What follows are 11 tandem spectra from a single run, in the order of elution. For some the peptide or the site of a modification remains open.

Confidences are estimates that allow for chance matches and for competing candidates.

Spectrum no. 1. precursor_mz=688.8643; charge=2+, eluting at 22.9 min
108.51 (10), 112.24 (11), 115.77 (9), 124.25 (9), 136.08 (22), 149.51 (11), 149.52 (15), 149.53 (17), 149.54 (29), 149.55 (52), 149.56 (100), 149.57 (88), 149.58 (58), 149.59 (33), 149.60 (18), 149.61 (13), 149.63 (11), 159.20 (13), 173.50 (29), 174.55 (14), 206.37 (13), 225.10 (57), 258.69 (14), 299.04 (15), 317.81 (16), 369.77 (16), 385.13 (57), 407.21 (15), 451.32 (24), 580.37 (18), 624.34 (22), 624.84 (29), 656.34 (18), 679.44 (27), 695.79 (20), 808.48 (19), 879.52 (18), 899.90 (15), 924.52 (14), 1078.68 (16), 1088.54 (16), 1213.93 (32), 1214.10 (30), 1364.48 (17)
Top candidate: [Acetyl]-C[Carbamidomethyl]PPTIWEK[TMTpro]
Probability: 0.40
Could also be: nothing close
Observed mass: 1375.714 Da
Labelled peaks: 451.32 is y1, 580.37 is y2, 879.52 is y4

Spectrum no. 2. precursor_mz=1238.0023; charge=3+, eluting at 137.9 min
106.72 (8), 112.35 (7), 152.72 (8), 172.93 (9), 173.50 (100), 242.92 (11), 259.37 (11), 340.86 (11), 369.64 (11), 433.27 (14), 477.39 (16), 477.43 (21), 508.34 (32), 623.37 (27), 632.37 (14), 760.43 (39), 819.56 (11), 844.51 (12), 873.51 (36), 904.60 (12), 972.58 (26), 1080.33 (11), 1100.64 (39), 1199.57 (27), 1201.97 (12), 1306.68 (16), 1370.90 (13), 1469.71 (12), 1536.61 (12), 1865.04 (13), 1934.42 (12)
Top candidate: not identified
Observed mass: 3710.985 Da

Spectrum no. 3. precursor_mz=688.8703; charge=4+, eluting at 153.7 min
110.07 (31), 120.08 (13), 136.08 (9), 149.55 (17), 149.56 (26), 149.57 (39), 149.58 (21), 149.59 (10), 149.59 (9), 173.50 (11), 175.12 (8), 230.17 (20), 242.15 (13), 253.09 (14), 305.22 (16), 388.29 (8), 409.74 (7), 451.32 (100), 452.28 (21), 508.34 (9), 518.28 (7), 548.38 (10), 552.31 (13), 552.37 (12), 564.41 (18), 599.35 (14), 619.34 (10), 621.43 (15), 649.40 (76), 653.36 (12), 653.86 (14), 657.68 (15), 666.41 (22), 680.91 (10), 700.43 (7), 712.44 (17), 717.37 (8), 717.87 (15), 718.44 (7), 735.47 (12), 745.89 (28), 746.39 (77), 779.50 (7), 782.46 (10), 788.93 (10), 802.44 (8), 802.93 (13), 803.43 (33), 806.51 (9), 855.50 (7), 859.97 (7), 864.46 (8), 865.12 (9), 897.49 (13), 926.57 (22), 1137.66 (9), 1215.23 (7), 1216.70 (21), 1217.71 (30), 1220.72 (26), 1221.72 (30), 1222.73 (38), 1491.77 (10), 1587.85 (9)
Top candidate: no confident match
Observed mass: 2751.452 Da

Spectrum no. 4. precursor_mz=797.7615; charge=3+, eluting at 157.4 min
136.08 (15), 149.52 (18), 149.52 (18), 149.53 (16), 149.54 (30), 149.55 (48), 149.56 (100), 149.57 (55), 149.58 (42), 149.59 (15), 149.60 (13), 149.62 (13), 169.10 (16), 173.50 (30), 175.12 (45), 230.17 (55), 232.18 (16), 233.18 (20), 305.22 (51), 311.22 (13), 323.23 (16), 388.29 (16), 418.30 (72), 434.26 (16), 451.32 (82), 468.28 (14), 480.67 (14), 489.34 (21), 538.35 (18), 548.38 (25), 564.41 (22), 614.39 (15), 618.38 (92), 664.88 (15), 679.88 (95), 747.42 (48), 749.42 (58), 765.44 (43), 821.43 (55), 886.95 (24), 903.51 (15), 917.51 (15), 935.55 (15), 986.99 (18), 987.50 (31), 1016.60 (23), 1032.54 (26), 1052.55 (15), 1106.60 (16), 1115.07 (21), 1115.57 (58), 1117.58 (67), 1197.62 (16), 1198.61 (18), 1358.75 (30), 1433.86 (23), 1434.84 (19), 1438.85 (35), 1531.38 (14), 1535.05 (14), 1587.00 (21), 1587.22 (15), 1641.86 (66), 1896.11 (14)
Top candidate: unassigned
Observed mass: 2390.263 Da

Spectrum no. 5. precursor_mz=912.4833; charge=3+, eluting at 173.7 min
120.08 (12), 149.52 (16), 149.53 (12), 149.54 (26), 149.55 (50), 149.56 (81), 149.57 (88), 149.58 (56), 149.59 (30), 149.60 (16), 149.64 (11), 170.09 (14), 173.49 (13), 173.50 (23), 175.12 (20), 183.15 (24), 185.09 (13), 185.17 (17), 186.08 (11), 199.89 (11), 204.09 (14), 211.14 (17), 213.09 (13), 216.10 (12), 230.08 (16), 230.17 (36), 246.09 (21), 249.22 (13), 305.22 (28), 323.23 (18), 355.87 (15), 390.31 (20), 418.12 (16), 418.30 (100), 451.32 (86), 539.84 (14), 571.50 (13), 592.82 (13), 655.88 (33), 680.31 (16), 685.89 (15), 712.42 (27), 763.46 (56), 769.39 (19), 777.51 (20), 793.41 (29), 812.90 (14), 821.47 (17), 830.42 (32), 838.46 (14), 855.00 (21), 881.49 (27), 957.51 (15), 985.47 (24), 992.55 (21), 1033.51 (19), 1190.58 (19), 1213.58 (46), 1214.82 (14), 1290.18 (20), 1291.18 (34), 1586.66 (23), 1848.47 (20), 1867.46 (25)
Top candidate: no reliable match
Observed mass: 2734.428 Da

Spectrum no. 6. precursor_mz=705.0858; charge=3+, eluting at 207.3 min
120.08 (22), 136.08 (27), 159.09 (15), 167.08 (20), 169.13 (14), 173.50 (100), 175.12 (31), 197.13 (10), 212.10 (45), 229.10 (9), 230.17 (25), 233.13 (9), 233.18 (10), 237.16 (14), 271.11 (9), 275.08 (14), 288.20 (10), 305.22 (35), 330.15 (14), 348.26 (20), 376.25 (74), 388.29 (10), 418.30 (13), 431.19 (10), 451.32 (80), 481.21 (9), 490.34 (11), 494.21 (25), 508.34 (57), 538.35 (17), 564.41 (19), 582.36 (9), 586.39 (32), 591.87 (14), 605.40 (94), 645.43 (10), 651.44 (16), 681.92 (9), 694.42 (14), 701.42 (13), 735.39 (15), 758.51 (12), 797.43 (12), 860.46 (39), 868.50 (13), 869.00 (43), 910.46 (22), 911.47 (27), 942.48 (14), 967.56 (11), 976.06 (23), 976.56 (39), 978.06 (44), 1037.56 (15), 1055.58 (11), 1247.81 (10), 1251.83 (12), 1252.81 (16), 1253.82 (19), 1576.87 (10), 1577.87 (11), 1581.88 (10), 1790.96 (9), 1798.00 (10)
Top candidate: no confident match
Observed mass: 2112.236 Da

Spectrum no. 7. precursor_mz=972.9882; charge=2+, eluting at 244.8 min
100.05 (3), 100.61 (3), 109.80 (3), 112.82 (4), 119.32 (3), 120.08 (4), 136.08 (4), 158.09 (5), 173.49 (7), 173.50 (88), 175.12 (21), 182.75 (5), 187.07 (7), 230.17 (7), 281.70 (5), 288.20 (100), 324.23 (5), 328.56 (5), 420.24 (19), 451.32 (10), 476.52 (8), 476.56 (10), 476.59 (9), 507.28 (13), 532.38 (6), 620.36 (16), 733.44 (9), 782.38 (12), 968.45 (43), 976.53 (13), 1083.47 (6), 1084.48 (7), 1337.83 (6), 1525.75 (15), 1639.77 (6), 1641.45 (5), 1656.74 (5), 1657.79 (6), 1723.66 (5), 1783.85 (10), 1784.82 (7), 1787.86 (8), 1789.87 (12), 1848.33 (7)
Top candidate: [TMTpro]-DSLLQDGEFTMDLR with an M+1 precursor
Probability: 0.90
Could also be: nothing close
Elemental formula: C77[13C]7H135N19[15N]2O29S; Bond coverage: 9 of 13; Observed mass: 1943.962 Da (M+1 peak); Residues the ladder does not order: G7-E8, F9-D12
Labelled peaks: 120.08 is imm(F), 158.09 is y1-NH3, 175.12 is y1, 187.07 is internal GE, 288.20 is y2, 420.24 is b1, 507.28 is b2, 620.36 is b3, 733.44 is b4, 782.38 is y6, 968.45 is y8, 976.53 is b6, 1083.47 is y9, 1084.48 is y9 M+1, 1639.77 is b12-NH3

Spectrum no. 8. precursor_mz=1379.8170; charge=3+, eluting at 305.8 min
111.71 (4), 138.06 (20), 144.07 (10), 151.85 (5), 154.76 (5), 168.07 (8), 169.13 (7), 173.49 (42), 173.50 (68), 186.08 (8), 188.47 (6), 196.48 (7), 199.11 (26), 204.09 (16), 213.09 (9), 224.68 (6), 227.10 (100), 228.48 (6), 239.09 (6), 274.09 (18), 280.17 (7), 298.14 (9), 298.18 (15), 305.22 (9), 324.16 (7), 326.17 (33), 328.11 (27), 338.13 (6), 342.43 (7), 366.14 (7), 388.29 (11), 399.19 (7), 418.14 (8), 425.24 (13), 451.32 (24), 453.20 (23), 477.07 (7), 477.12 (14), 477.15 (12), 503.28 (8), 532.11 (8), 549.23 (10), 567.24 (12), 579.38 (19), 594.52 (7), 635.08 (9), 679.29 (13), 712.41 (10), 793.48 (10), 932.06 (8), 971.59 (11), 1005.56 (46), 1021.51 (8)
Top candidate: unassigned
Observed mass: 4136.429 Da

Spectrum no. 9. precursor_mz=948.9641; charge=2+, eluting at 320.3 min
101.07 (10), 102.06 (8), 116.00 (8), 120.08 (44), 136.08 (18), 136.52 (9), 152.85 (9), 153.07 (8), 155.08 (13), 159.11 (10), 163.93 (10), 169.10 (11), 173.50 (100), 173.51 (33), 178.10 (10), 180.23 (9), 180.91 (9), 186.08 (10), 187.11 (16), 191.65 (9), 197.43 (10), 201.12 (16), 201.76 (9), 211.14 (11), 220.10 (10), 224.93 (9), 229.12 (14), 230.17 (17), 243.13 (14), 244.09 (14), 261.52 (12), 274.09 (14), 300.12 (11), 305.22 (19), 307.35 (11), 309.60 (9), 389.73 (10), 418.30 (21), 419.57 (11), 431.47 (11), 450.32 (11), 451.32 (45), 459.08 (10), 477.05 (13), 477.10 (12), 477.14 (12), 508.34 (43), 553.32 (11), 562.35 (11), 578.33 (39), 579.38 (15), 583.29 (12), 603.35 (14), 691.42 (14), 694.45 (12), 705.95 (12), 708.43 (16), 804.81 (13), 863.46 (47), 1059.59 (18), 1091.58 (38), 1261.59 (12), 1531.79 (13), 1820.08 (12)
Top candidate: not identified
Observed mass: 1895.914 Da

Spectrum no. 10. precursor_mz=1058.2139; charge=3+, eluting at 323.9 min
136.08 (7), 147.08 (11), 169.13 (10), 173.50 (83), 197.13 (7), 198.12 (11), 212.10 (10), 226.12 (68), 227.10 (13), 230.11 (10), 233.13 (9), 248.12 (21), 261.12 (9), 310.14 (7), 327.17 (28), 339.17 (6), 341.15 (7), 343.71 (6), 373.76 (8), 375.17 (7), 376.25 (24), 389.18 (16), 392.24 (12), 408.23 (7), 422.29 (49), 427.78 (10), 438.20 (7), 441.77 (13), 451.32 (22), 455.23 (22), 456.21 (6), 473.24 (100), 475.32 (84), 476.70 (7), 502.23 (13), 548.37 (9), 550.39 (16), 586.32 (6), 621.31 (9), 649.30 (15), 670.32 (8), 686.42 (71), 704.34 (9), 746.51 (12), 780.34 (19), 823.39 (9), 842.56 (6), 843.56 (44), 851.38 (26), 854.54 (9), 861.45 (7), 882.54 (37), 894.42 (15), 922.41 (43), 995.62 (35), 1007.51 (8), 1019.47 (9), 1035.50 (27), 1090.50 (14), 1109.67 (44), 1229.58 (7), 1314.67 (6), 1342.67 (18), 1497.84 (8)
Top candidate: no reliable match
Observed mass: 3171.620 Da

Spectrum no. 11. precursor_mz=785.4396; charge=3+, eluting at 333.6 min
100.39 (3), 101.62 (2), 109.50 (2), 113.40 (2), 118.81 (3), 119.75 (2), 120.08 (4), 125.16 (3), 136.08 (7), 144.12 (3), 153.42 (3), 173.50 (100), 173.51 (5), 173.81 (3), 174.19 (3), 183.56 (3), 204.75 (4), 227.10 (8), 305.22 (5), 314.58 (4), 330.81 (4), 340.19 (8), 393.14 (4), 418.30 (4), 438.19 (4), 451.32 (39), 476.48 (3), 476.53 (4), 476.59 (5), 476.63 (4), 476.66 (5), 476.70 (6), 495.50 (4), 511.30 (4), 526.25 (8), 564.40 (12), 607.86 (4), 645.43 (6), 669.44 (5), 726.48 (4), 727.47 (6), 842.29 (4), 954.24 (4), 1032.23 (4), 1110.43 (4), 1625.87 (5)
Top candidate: unknown
Observed mass: 2353.297 Da

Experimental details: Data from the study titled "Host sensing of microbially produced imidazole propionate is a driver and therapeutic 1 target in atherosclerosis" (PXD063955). Sample origin: Mus musculus. Digestion protease: trypsin. The mass spectrometer used was Orbitrap Fusion, with HCD as the fragmentation method.